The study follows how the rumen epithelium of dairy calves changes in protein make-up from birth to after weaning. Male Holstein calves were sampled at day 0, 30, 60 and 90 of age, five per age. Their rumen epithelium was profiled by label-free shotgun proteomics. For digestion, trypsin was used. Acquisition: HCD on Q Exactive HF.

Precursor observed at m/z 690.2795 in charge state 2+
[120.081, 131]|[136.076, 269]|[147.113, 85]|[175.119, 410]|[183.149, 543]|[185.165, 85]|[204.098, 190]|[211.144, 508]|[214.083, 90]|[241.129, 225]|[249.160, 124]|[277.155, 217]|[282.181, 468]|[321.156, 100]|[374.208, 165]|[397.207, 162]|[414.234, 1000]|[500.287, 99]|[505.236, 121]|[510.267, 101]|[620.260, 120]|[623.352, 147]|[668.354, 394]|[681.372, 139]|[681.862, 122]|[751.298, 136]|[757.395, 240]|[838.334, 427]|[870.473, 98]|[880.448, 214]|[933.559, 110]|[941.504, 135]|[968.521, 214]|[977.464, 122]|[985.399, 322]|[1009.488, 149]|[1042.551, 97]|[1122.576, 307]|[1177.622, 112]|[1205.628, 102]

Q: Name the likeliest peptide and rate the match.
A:
* GSSYFSMDSGEGR 99%

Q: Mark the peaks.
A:
- 120.081: F immonium
- 136.076: Y immonium
- 175.119: y1
- 204.098: a3
- 214.083: b3-H2O
- 505.236: y5
- 620.260: y6
- 751.298: y7
- 838.334: y8
- 985.399: y9
Likely interfering peptide: TRLEQEIATYR, 2+, precursor 690.37. Ions: y4 510.267, y5 623.352, y7 880.448, b8 941.504, y8 1009.488, b9 1042.551, y9 1122.576